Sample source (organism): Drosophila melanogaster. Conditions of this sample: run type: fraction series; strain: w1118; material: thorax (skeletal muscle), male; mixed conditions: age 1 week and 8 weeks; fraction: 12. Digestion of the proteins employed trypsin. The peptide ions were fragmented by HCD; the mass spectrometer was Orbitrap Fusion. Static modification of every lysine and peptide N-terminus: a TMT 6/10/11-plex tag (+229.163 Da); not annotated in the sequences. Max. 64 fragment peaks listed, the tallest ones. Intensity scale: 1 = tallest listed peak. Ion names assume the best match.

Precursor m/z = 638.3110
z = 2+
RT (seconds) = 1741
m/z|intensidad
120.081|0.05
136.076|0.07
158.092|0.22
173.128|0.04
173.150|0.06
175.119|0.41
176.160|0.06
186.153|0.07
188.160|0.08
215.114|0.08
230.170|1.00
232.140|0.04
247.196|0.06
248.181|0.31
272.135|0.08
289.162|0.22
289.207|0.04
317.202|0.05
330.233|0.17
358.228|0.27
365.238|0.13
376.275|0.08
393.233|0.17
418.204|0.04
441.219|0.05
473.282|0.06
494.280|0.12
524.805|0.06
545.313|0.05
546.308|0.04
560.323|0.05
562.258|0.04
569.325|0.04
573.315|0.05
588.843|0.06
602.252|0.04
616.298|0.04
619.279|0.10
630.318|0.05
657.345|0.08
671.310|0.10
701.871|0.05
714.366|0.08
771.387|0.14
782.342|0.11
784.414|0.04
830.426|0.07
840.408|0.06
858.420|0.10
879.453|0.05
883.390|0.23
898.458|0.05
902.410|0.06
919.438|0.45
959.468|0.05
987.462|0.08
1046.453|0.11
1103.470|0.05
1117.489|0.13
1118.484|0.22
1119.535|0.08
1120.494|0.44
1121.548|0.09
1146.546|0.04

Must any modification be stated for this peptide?
No reportable modification.

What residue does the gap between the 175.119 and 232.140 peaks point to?
Here the gap is 57.021, a match for glycine (G) with its residue mass of 57.021.

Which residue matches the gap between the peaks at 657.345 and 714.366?
The peaks are 57.021 apart, matching glycine (G) with residue mass 57.021.

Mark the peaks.
230.170 is tag ion, 175.119 is y1, 883.390 is y9, 289.162 is y3, 158.092 is y1-NH3, 393.233 is b1, 771.387 is b5, 365.238 is a1, 494.280 is b2, 782.342 is y8, 619.279 is y7, 858.420 is b6, 272.135 is y3-NH3, 714.366 is b4, 987.462 is b7, 215.114 is y2-NH3, 657.345 is b3, 830.426 is a6, 136.076 is Imm-Y, 840.408 is b6-H2O, 959.468 is a7, 562.258 is y6, 602.252 is y7-NH3, 232.140 is y2, 418.204 is y4

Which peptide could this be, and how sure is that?
  YTYGGSEGGR (secure)

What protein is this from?
Hemolectin (Hml, Q9U5D0), residues 71 to 80.

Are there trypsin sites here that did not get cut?
No missed sites.